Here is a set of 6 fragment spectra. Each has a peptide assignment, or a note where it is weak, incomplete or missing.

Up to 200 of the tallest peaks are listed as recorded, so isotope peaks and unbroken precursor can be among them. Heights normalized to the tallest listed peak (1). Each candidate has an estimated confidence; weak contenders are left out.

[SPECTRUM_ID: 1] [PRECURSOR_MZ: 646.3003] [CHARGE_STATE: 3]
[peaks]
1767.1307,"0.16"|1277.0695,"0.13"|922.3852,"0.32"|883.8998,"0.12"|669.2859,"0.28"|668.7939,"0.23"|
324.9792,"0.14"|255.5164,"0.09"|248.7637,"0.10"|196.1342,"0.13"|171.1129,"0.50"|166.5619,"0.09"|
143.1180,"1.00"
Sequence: GLETTVDWLHEYAC(+57.02)SR
Confidence: 0.60
Annotation: 143.1180 a2, 171.1129 b2, 668.7939 y10 2+, 883.8998 y14 2+, 922.3852 y7

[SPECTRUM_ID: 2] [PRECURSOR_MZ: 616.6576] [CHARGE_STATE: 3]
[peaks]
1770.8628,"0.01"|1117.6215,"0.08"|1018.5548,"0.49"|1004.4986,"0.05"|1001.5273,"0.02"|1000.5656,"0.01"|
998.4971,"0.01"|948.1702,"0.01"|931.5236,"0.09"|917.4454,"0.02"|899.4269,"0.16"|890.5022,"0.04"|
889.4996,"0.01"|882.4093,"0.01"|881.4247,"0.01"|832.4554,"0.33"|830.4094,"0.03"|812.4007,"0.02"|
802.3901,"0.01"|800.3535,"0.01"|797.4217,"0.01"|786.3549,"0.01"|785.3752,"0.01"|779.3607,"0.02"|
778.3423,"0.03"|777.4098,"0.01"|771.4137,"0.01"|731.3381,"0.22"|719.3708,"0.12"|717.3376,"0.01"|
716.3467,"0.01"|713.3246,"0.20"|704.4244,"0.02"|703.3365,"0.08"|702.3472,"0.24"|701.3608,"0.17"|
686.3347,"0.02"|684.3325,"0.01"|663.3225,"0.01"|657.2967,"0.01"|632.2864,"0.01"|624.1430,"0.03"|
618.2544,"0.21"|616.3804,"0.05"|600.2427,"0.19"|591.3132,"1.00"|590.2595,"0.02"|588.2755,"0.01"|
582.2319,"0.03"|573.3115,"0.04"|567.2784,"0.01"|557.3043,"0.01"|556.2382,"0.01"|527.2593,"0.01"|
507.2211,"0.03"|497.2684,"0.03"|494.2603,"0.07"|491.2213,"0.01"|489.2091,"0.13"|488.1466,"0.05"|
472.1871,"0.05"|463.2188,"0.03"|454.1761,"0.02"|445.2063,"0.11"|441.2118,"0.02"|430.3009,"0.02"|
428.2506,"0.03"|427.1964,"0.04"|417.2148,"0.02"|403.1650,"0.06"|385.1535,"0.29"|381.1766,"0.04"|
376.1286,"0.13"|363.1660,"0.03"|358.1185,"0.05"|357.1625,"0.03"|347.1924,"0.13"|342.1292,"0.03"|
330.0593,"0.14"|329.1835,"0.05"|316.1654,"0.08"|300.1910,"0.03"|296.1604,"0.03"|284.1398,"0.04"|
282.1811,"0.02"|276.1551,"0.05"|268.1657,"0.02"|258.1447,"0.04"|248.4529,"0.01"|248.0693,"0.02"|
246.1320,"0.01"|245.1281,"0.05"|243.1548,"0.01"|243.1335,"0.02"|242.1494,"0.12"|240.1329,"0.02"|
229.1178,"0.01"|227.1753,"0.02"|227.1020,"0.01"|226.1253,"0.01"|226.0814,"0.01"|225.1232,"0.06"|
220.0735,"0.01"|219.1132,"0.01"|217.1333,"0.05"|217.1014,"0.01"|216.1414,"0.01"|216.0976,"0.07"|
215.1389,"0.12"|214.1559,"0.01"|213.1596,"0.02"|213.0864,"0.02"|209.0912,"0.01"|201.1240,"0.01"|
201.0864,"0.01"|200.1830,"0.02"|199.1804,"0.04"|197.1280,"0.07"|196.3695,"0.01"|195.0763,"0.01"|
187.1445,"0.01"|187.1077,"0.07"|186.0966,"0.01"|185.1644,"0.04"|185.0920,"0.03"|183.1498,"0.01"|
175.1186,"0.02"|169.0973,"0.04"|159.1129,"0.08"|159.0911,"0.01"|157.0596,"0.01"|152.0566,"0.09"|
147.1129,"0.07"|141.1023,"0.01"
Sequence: ELC(+57.02)SQIVSVIQPFAEK
Confidence: 0.99
Calculated monoisotopic mass: 1846.9499 Da
Intensity explained: 76%
Annotation: 147.1129 y1, 159.1129 int VS-CO, 169.0973 int VS-H2O, 185.1644 int IV-CO, 187.1077 int VS, 201.0864 int AE, 213.1596 int IV, 214.1559 int QI-CO, 215.1389 a2, 216.0976 int SQ, 216.1414 a2 13C, 217.1014 int SQ 13C, 217.1333 int PF-CO, 219.1132 int FA, 220.0735 int C(+57.02)S-CO, 225.1232 b2-H2O, 226.1253 b2-H2O 13C, 242.1494 int QI, 243.1335 b2, 243.1548 int QI 13C, 245.1281 int PF, 246.1320 int PF 13C, 248.0693 int C(+57.02)S, 258.1447 y2-H2O, 276.1551 y2, 282.1811 int IVS-H2O, 296.1604 y5 2+, 300.1910 int IVS, 316.1654 int PFA, 329.1835 y3-H2O, 347.1924 y3, 358.1185 int C(+57.02)SQ-H2O, 376.1286 int C(+57.02)SQ, 385.1535 b3-H2O, 403.1650 b3, 428.2506 int SQIV, 445.2063 int PFAE, 472.1871 b4-H2O, 489.2091 int LC(+57.02)SQ, 494.2603 y4, 591.3132 y5, 600.2427 b5-H2O, 701.3608 y6-H2O, 702.3472 y6-NH3, 713.3246 b6-H2O, 719.3708 y6, 731.3381 b6, 812.4007 b7-H2O, 830.4094 b7, 832.4554 y7, 899.4269 b8-H2O, 917.4454 b8, 931.5236 y8, 998.4971 b9-H2O, 1001.5273 y9-NH3, 1018.5548 y9, 1117.6215 y10

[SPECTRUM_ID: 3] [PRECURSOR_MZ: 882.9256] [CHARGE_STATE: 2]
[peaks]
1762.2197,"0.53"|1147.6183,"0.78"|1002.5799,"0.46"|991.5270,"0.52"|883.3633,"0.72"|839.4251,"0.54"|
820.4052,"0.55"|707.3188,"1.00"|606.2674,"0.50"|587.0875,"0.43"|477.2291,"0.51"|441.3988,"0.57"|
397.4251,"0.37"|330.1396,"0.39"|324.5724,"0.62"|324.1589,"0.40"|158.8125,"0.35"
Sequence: NSQQC(+57.02)TLILTEGDSAK
Confidence: 0.90
Calculated monoisotopic mass: 1763.8360 Da
Intensity explained: 40%
Annotation: 330.1396 b3, 477.2291 y5, 606.2674 y6, 707.3188 y7, 820.4052 y8, 1147.6183 y11

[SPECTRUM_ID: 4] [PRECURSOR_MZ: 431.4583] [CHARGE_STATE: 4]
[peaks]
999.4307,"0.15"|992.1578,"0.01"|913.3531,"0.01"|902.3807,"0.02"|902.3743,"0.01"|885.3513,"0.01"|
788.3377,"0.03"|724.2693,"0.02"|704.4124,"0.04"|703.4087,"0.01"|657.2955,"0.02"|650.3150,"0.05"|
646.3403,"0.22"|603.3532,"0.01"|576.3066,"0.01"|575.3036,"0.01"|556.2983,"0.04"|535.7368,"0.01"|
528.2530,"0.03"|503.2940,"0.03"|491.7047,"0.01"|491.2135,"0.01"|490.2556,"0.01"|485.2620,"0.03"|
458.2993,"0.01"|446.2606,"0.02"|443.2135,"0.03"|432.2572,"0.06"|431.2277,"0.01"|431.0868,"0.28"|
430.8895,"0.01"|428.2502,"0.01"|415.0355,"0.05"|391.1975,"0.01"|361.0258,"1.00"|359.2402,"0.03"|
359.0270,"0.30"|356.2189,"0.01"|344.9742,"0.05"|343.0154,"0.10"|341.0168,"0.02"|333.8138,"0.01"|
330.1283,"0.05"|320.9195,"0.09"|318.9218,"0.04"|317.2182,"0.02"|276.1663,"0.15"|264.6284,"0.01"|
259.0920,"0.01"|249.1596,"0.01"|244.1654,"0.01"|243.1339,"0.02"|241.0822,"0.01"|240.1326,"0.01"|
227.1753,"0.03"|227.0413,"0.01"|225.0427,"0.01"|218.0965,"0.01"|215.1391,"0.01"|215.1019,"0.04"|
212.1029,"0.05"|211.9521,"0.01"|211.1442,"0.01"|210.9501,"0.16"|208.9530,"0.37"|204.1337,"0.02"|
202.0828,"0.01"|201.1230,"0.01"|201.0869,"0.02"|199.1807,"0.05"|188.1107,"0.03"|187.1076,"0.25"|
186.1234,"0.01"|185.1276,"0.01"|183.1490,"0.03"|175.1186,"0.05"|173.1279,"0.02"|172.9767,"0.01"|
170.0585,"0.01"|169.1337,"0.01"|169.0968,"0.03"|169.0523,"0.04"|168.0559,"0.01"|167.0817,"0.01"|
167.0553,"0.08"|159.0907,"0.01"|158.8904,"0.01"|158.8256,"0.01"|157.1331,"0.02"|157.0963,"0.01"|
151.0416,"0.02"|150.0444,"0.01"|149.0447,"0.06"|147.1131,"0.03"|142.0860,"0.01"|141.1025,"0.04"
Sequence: IIEEAPAPNMEHDTR
Confidence: 0.90
Calculated monoisotopic mass: 1721.8043 Da
Intensity explained: 14%
Annotation: 175.1186 y1, 199.1807 a2, 227.1753 b2, 264.6284 y4 2+, 276.1663 y2, 333.8138 y8 3+, 356.2189 b3, 391.1975 y3, 485.2620 b4, 491.2135 y8-H2O 2+, 491.7047 y8-NH3 2+, 528.2530 y4, 535.7368 y9 2+, 556.2983 b5, 657.2955 y5, 788.3377 y6, 885.3513 y7-NH3, 902.3807 y7, 999.4307 y8

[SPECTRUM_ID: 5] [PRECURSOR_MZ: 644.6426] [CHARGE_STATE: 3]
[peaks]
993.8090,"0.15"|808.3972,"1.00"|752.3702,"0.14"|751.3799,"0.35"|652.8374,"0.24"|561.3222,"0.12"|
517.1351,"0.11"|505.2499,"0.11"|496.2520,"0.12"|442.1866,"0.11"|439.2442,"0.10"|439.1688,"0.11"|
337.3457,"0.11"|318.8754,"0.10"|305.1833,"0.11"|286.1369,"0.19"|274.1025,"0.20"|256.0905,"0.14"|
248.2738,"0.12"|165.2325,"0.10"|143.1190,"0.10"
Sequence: GTDVFTFENIGPGTYSAR
Confidence: 0.60
Annotation: 256.0905 b3-H2O, 274.1025 b3, 496.2520 y4, 751.3799 y7, 808.3972 y8

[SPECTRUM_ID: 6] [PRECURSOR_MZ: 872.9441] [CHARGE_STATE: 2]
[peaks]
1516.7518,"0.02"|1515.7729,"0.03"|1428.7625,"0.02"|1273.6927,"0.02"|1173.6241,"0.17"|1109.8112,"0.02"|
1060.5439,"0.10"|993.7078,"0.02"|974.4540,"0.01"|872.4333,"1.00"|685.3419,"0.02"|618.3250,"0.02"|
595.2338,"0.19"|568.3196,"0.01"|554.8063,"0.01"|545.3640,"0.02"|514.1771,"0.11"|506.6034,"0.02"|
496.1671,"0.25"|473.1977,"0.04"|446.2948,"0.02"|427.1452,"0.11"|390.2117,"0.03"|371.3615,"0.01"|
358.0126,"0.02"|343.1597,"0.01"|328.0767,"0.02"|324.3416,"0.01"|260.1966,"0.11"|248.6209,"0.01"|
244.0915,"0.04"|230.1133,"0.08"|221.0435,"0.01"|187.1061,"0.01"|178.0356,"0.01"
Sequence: TQNEVLNSQLVESQR
Confidence: 0.90
Calculated monoisotopic mass: 1743.8751 Da
Intensity explained: 19%
Annotation: 230.1133 b2, 343.1597 int NEV, 390.2117 y3, 473.1977 b4, 618.3250 y5, 685.3419 b6, 1060.5439 y9, 1173.6241 y10, 1515.7729 y13

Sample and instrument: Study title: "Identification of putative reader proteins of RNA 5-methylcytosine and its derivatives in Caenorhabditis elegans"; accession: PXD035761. The biological source of the sample is Caenorhabditis elegans. The proteins had been digested by trypsin. Data acquired on Q Exactive. Fragment peaks have been charge-reduced to 1+ wherever their charge could be determined.